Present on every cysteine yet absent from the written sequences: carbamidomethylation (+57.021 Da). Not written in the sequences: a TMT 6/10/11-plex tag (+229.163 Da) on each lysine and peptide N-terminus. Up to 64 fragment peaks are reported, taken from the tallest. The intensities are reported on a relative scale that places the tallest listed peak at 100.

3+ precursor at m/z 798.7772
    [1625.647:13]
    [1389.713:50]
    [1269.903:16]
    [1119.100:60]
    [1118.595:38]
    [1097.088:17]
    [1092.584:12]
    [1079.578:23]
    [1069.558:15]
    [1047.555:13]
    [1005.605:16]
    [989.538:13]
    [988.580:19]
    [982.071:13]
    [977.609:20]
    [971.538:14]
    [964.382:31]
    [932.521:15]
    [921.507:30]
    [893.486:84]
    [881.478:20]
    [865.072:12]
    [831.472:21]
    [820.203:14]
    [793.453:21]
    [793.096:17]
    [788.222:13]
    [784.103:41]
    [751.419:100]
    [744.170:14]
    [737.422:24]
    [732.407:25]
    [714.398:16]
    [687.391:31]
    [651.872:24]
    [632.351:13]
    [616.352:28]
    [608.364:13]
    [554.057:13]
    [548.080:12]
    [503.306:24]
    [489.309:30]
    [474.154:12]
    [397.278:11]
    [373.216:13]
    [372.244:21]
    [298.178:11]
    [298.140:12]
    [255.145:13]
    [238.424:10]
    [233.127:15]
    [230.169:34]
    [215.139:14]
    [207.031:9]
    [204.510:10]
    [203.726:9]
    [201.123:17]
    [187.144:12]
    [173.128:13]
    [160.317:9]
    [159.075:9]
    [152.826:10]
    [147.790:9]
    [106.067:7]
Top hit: AAPRPSPVPEAAQPYLFTPR, 0.90
Error: +1.6 ppm | Backbone bonds with an ion: 9 of 19 | Source protein: Myosin heavy chain 14 (MYH14, A0ABI8A7B1)
Ions assigned:
751.419  b13^2
893.486  y7
1389.713  y12
230.169  whole tag
687.391  b12^2
616.352  b10^2
503.306  b8^2
651.872  b11^2
372.244  b2
977.609  a8
881.478  b15^2
988.580  b8-17
793.096  parent-17^3
1005.605  b8
1047.555  y19^2
608.364  b4-17
373.216  y3
255.145  y2-17
298.140  PEA internal
1092.584  y9

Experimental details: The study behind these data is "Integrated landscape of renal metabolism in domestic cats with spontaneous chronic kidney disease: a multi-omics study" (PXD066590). The sample was sourced from Felis catus. Conditions of this sample: material: kidney medulla. The enzyme used for digestion was trypsin. Tandem mass spectra were obtained on Orbitrap Fusion Lumos.